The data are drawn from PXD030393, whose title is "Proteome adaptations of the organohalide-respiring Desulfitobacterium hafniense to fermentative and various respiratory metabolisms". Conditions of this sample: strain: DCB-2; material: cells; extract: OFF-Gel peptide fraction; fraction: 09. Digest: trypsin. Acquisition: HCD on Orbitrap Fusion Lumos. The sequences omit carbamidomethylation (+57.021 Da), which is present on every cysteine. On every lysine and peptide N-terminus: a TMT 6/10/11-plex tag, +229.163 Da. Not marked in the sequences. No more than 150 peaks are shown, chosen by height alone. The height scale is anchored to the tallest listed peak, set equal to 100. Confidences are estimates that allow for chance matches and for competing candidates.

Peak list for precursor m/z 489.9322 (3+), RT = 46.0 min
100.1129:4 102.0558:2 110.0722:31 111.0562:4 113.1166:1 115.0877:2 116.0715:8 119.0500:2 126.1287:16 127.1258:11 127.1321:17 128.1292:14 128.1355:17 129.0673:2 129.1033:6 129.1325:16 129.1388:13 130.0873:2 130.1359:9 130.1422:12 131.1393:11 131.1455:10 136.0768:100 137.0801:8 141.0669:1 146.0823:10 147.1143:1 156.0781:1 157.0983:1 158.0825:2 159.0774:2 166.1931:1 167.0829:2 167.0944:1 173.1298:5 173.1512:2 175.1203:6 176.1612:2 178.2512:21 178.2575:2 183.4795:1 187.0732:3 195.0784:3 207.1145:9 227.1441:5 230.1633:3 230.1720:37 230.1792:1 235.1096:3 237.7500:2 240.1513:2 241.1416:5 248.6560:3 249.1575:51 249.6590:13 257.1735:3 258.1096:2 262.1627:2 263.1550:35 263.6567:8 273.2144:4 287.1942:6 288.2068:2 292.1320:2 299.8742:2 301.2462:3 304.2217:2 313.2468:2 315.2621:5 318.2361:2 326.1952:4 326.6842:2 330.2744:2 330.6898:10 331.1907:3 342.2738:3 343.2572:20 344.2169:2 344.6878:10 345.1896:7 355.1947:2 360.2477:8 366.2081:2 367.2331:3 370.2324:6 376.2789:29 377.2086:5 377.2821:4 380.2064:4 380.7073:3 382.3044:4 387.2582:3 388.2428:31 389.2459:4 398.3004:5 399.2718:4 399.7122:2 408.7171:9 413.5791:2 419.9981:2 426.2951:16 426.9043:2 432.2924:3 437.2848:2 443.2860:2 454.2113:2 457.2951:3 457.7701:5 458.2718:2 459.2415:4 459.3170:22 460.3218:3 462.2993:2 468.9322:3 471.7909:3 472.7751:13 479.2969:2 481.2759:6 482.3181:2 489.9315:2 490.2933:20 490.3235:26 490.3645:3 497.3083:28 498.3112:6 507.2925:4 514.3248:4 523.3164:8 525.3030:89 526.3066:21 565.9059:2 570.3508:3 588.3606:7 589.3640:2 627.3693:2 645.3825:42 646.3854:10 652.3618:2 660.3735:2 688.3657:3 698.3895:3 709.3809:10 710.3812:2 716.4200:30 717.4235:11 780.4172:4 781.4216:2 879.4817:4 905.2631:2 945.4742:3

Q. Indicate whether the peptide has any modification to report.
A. Yes, this peptide has oxidation on M8.

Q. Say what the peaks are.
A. 376.2789 -> y1 +K; 523.3164 -> y2 +M(ox); 262.1627 -> y2++; 652.3618 -> y3 +E; 326.6842 -> y3++; 709.3809 -> y4 +G; 355.1947 -> y4++; 780.4172 -> y5 +A; 287.1942 -> b1 +G; 388.2428 -> b2 +T; 525.3030 -> b3 +H; 263.1550 -> b3++; 688.3657 -> b4 +Y; 344.6878 -> b4++; 380.2064 -> b5++ +A; 408.7171 -> b6++ +G; 945.4742 -> b7 +E; 459.3170 -> y2-CH4SO; 230.1633 -> y2-CH4SO++; 588.3606 -> y3-CH4SO; 645.3825 -> y4-CH4SO; 716.4200 -> y5-CH4SO; 879.4817 -> y6-CH4SO; 370.2324 -> b2-H2O; 507.2925 -> b3-H2O; 399.7122 -> b6-H2O++; 360.2477 -> a2; 497.3083 -> a3; 660.3735 -> a4; 489.9315 -> parent+++; 129.0673 -> int AG; 159.0774 -> int GE-CO; 187.0732 -> int GE; 207.1145 -> int YA-CO; 235.1096 -> int YA; 258.1096 -> int AGE; 292.1320 -> int YAG; 102.0558 -> immonium E; 110.0722 -> immonium H; 136.0768 -> immonium Y; 230.1720 -> cleaved tag; 126.1287 -> reporter; 127.1258 -> reporter; 127.1321 -> reporter; 128.1292 -> reporter; 128.1355 -> reporter; 129.1325 -> reporter; 129.1388 -> reporter; 130.1359 -> reporter; 130.1422 -> reporter; 131.1393 -> reporter; 131.1455 -> reporter; 137.0801 -> immonium Y 13C; 263.6567 -> b3++ 13C; 345.1896 -> b4++ 13C; 377.2821 -> y1 13C; 380.7073 -> b5++ 13C; 389.2459 -> b2 13C; 460.3218 -> y2-CH4SO 13C; 498.3112 -> a3 13C; 526.3066 -> b3 13C; 589.3640 -> y3-CH4SO 13C; 646.3854 -> y4-CH4SO 13C; 710.3812 -> y4 13C; 717.4235 -> y5-CH4SO 13C; 781.4216 -> y5 13C

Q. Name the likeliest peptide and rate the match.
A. GTHYAGEM(ox)K
Confidence: 0.99
Close rivals: nothing close